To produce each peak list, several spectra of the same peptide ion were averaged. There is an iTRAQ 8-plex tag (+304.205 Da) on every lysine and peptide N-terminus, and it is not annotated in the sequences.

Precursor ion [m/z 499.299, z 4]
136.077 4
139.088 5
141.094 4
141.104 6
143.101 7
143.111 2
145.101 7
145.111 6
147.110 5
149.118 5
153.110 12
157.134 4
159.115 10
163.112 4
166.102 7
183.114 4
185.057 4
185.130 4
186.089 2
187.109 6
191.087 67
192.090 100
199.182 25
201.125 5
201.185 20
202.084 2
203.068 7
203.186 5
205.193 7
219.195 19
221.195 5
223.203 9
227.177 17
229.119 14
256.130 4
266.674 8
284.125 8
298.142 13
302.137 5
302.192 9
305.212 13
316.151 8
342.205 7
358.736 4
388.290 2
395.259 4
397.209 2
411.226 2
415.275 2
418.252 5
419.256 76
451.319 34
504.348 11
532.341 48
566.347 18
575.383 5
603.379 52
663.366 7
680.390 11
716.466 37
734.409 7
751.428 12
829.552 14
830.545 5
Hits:
1. NLALLLDSVANDK, probability 0.99
Calculated mass: 1993.1669 Da | Share of listed intensity explained: 45% | Organism: Escherichia coli | Order taken from the database: L6-V9
Peak assignments: y1 at 451.319; y2 at 566.347; y3 at 680.390; y4 at 751.428; b1 at 419.256; b2 at 532.341; b3 at 603.379; b4 at 716.466; b5 at 829.552; y3-17 at 663.366; a2 at 504.348; a3 at 575.383; internal-DSV-18 at 284.125; internal-LDS-18 at 298.142; internal-DSV at 302.137; internal-LDS at 316.151; internal-LLD at 342.205; tag ion at 305.212; b5 iso1 at 830.545

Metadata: The sample derives from Escherichia coli. The spectra were recorded with HCD fragmentation.